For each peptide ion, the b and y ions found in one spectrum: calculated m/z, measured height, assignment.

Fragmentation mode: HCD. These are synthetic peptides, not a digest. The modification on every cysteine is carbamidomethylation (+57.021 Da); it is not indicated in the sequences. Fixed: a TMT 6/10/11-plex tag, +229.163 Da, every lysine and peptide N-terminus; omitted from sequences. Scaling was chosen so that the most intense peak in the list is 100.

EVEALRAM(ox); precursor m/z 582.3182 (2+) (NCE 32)
464.277 | 100 <b6++>
658.361 | 100 <b4>
499.795 | 96 <b7++>
166.053 | 87 <y1>
587.324 | 78 <b3>
771.445 | 71 <b5>
359.213 | 48 <b1>
237.090 | 41 <y2>
805.424 | 33 <y7>
458.281 | 28 <b2>
577.313 | 18 <y5>
706.355 | 17 <y6>
998.583 | 15 <b7>

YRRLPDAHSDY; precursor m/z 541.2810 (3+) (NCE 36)
515.803 | 100 <b6++>
551.322 | 27 <b7++>
182.081 | 25 <y1>
619.851 | 18 <b8++>
720.881 | 10 <b10++>
297.108 | 7 <y2>
458.290 | 5 <b5++>
353.222 | 4 <b3++>
592.236 | 3 <y5>

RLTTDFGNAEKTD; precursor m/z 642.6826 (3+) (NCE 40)
408.742 | 100 <b5++>
567.809 | 25 <b8++>
592.350 | 24 <y3>
816.478 | 19 <b5>
721.393 | 15 <y4>
510.787 | 14 <b7++>
792.430 | 14 <y5>
963.494 | 8 <y7>
603.327 | 7 <b9++>
667.849 | 7 <b10++>
1110.563 | 7 <y8>
386.271 | 5 <b1>
1020.568 | 5 <b7>
193.639 | 4 <b1++>
235.092 | 4 <y2>
482.277 | 4 <b6++>
906.473 | 4 <y6>
300.705 | 3 <b3++>
351.229 | 3 <b4++>
1134.610 | 3 <b8>
134.045 | 2 <y1>
1334.690 | 2 <b10>
250.181 | 1 <b2++>

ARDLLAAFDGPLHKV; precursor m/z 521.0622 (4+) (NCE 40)
630.351 | 100 <b10++>
601.840 | 76 <b9++>
475.344 | 70 <y2>
470.793 | 44 <b7++>
612.403 | 37 <y3>
306.705 | 33 <y3++>
544.327 | 23 <b8++>
435.274 | 16 <b6++>
440.284 | 16 <y6++>
286.671 | 15 <b3++>
678.877 | 14 <b11++>
725.487 | 9 <y4>
1259.695 | 9 <b10>
735.419 | 7 <b12++>
940.578 | 7 <b7>
399.755 | 5 <b5++>
642.369 | 5 <y10++>
411.774 | 4 <y5++>
572.335 | 4 <b3>
869.541 | 4 <b6>
343.213 | 3 <b4++>
1202.673 | 3 <b9>
301.207 | 2 <b1>
497.798 | 2 <y7++>
571.332 | 2 <y8++>
606.851 | 2 <y9++>
798.503 | 2 <b5>
879.561 | 2 <y6>
363.247 | 1 <y4++>
536.302 | 1 <b13+++>
685.419 | 1 <b4>
1087.646 | 1 <b8>

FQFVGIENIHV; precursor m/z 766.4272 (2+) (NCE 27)
707.888 | 100 <b10++>
255.145 | 89 <y2>
1277.709 | 79 <b9>
1164.625 | 40 <b8>
1050.582 | 19 <b7>
921.540 | 15 <b6>
751.434 | 13 <b4>
808.456 | 11 <b5>
368.229 | 7 <y3>
482.272 | 7 <y4>
652.366 | 6 <b3>
781.420 | 6 <y7>
505.297 | 5 <b2>

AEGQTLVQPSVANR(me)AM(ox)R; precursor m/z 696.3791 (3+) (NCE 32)
829.462 | 100 <b6>
716.378 | 80 <b5>
928.530 | 57 <b7>
934.489 | 53 <y8>
175.119 | 47 <y1>
1056.589 | 37 <b8>
957.009 | 29 <b16++>
615.330 | 28 <b4>
430.250 | 26 <b2>
301.207 | 23 <b1>
893.965 | 17 <y16++>
516.274 | 16 <y9++>
847.973 | 14 <b14++>
580.304 | 12 <y10++>
1031.542 | 11 <y9>
487.271 | 8 <b3>
629.838 | 8 <y11++>
883.492 | 8 <b15++>
393.191 | 7 <y3>
686.380 | 7 <y12++>
736.904 | 7 <y13++>

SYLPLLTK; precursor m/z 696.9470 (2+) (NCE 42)
480.266 | 100 <b2>
317.202 | 88 <b1>
593.350 | 48 <b3>
376.276 | 42 <y1>
800.544 | 40 <y5>
477.323 | 39 <y2>
590.407 | 21 <y3>
803.486 | 10 <b5>
703.492 | 6 <y4>
690.402 | 4 <b4>
913.628 | 4 <y6>
916.570 | 3 <b6>
1076.692 | 1 <y7>

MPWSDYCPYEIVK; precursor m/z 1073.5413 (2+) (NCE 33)
361.211 | 100 <b1>
376.276 | 56 <y1>
977.587 | 40 <y6>
846.402 | 33 <b5>
475.344 | 30 <y2>
588.428 | 23 <y3>
1169.496 | 14 <b7>
893.440 | 11 <y12++>
1137.618 | 11 <y7>
1300.681 | 11 <y8>
644.343 | 10 <b3>
717.471 | 9 <y4>
1009.465 | 8 <b6>
731.375 | 7 <b4>
458.263 | 6 <b2>
1785.872 | 5 <y12>
1502.740 | 4 <y10>
880.534 | 3 <y5>
1415.708 | 3 <y9>
1558.654 | 3 <b10>
1429.612 | 2 <b9>
1671.739 | 2 <b11>
1770.807 | 1 <b12>

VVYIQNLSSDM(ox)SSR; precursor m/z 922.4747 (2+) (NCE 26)
329.239 | 100 <b1>
428.307 | 88 <b2>
496.218 | 71 <y4>
591.370 | 59 <b3>
704.454 | 54 <b4>
1348.731 | 52 <b10>
1416.642 | 39 <y12>
1515.711 | 37 <y13>
1059.640 | 31 <b7>
1140.495 | 31 <y10>
832.513 | 29 <b5>
1253.579 | 23 <y11>
946.556 | 21 <b6>
1012.436 | 21 <y9>
785.309 | 19 <y7>
175.119 | 15 <y1>
898.393 | 12 <y8>
1146.672 | 12 <b8>
349.183 | 8 <y3>
698.277 | 8 <y6>
262.151 | 5 <y2>
611.245 | 5 <y5>
1233.704 | 5 <b9>
758.359 | 2 <y13++>

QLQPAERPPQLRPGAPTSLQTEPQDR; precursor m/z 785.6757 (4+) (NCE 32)
875.815 | 100 <b22+++>
515.257 | 75 <y4>
526.806 | 75 <b7++>
175.119 | 50 <y1>
989.195 | 50 <b25+++>
1044.545 | 50 <y19++>
599.371 | 25 <b3>

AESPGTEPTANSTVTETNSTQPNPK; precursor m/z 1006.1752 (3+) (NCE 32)
684.424 | 100 <y4>
901.446 | 58 <b7>
473.328 | 53 <y2>
517.282 | 11 <b3>
772.404 | 8 <b6>
1170.584 | 8 <b10>
587.371 | 7 <y3>
913.530 | 7 <y6>
1000.562 | 7 <y7>
812.483 | 6 <y5>
1114.605 | 6 <y8>
1215.653 | 6 <y9>
430.250 | 5 <b2>
1445.743 | 5 <y11>
1571.775 | 5 <b14>
342.716 | 4 <y4++>
376.276 | 4 <y1>
1099.547 | 4 <b9>
1284.627 | 4 <b11>
671.356 | 3 <b5>
1371.659 | 3 <b12>
1472.707 | 3 <b13>
301.207 | 1 <b1>
1344.696 | 1 <y10>
1544.812 | 1 <y12>